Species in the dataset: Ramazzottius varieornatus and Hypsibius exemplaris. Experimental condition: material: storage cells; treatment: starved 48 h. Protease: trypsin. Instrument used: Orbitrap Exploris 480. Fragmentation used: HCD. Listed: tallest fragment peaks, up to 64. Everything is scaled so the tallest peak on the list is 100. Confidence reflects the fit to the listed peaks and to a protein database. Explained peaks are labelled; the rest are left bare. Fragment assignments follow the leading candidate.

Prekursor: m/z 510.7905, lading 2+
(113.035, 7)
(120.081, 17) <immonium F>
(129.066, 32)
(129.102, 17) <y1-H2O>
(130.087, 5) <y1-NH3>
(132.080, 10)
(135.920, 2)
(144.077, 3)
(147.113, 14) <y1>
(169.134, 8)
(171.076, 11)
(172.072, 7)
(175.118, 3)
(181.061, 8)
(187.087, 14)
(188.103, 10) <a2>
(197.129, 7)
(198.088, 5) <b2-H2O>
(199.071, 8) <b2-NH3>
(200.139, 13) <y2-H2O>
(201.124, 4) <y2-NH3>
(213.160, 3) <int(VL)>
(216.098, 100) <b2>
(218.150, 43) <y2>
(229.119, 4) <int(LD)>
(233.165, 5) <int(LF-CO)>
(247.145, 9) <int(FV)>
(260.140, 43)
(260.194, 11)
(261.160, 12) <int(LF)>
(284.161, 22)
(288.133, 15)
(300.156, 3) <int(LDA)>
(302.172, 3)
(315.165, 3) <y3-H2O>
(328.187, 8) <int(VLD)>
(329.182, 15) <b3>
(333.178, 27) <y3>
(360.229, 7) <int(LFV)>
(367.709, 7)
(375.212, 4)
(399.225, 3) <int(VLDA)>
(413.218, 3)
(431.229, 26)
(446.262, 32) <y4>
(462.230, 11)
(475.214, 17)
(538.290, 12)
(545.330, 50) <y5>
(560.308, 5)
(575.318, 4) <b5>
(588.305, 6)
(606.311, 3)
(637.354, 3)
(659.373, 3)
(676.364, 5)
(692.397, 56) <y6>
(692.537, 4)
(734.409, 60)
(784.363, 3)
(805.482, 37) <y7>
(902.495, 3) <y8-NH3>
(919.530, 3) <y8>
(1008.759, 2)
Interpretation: TNLFVLDAK (0.99)
Mods: none
Monoisotopic mass: 1019.5651 Da
Mass error: +1.3 ppm
Backbone bonds with an ion: 8 of 8
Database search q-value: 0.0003
Protein match: Uncharacterized protein (RvY_12982-1, A0A1D1VLB3)
Residues: 253-261
Residues whose order the peaks leave open: none